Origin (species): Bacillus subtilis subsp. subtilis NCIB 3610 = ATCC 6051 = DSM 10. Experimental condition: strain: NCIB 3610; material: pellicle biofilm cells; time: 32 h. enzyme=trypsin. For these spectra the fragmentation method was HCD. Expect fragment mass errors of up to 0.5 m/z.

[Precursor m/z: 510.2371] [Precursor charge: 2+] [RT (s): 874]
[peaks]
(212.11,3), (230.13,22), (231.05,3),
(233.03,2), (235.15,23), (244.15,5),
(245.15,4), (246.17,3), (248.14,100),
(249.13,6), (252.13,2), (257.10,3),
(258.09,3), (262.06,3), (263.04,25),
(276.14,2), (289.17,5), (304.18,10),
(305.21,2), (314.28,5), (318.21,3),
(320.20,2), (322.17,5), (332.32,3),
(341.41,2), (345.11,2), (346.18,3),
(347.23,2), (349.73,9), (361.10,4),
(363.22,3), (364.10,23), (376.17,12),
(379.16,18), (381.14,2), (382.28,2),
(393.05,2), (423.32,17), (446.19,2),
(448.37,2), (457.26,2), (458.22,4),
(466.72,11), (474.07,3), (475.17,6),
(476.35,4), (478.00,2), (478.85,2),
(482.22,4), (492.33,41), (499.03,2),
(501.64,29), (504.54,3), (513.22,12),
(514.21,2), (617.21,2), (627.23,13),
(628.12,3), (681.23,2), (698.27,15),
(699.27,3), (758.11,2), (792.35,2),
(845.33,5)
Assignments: 289.17 = y(3), 376.17 = y(4), 513.22 = y(5), 627.23 = y(6), 698.27 = y(7), 349.73 = y(7)++, 466.72 = y(9)++, 322.17 = b(3), 248.14 = y(5)-H2O++, 304.18 = b(3)-H2O, 423.32 = y(8)++ or b(9)++, 514.21 = y(5) iso1, 628.12 = y(6) iso1, 699.27 = y(7) iso1
Best candidate: SSFANHSGGR
Confidence in the match: 0.99
Mods: none | Chemical formula: C41H62N16O15 | Monoisotopic mass: 1018.4581 Da | Error: +1.6 ppm | Matched intensity: 41% | Bond coverage: 6 of 9 | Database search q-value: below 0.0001 | From protein: Polyketide synthase PksR (pksR, O31784) | Residues: 790-799 | Species: Bacillus subtilis | Residues the ladder does not order: S2-F3, G8-R10